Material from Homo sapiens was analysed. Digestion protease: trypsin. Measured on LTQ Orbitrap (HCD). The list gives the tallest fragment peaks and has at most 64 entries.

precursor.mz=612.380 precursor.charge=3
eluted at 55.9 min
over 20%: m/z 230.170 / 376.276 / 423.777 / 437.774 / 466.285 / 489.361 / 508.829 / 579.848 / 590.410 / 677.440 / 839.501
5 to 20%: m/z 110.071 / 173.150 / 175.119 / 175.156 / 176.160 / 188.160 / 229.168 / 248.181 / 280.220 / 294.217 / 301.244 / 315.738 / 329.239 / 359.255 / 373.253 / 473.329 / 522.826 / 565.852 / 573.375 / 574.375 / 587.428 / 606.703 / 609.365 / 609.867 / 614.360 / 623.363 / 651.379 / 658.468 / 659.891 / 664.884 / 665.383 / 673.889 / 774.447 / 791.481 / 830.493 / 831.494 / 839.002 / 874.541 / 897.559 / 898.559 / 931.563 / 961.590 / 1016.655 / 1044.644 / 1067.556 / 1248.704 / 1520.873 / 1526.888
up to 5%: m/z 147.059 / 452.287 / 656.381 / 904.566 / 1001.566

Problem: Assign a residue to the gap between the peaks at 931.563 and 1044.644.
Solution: It works out to 113.081, which fits leucine or isoleucine (L/I) (residue mass 113.084).

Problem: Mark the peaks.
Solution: 376.28 [y1 +K[TMT6plex]], 489.36 [y2 +L], 590.41 [y3 +T], 677.44 [y4 +S], 791.48 [y5 +N], 904.57 [y6 +L], 961.59 [y7 +G], 1248.70 [y10 +ASE], 587.43 [b1 +[TMT6plex]-K[TMT6plex]], 294.22 [b1++], 658.47 [b2 +A], 373.25 [b3++ +S], 874.54 [b4 +E], 437.77 [b4++], 931.56 [b5 +G], 466.29 [b5++], 1044.64 [b6 +L], 522.83 [b6++], 579.85 [b7++ +N], 623.36 [b8++ +S], 673.89 [b9++ +T], 614.36 [b8-H2O++], 664.88 [b9-H2O++], 1016.66 [a6], 606.70 [prec-NH3+++], 230.17 [intact tag], 665.38 [b9-H2O++ M+1]

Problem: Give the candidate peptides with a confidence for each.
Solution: [TMT6plex]-K[TMT6plex]ASEGLNSTLK[TMT6plex]
Assignment confidence: 0.99

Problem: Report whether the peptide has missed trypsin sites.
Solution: 1 missed: after K1.

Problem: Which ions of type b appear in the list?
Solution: b1, b2, b3, b4, b5, b6, b7, b8 and b9.

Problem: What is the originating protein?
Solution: tRNA:m(4)X modification enzyme TRM13 homolog (TRMT13, Q9NUP7), residues 128 to 138.